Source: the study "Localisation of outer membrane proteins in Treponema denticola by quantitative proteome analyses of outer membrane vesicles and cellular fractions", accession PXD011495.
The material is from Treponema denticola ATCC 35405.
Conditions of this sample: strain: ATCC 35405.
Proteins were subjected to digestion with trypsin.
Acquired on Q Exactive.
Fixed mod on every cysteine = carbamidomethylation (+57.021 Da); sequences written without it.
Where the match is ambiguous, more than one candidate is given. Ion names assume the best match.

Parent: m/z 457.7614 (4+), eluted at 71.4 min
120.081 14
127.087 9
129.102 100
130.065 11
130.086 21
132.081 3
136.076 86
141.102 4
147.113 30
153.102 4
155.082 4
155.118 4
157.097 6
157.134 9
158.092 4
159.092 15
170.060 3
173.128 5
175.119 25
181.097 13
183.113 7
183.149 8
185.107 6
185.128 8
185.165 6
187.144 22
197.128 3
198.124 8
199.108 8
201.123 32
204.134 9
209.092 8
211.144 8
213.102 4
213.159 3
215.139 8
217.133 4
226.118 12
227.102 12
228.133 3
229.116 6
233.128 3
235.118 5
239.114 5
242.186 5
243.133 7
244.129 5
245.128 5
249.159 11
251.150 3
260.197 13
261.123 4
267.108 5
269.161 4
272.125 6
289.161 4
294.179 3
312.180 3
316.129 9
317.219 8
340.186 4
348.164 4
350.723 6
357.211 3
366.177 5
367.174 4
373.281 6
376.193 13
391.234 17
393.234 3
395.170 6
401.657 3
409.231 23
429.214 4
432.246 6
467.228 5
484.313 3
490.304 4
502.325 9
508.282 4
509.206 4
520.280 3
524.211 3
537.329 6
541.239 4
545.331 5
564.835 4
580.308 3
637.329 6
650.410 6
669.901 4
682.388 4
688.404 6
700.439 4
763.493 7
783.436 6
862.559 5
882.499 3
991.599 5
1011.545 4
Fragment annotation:
129.102,y1-H2O
136.076,Imm-Y
147.113,y1
130.086,y1-NH3
249.159,a2
204.134,y2
317.219,y3
432.246,y4
783.436,y7
366.177,internal HID
545.331,y5
467.228,internal EVTH
682.388,y6
1011.545,y9
357.211,internal DKL
520.280,b4
228.133,y6 3+
882.499,y8
Candidates, best first:
1. LYDKLAIEVTHIDLGK - 99%
Modifications: none | Formula: C84H138N20O25 | Theoretical neutral mass: 1827.0142 Da | Precursor error: +1.3 ppm | Intensity explained: 35% | Bond coverage: 10 of 15 | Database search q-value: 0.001 | Protein match: Thioesterase family protein (TDE_2225, Q73KJ3) | Measured neutral mass: 1827.016 Da | Residues whose order the peaks leave open: L1-K4, L5-I7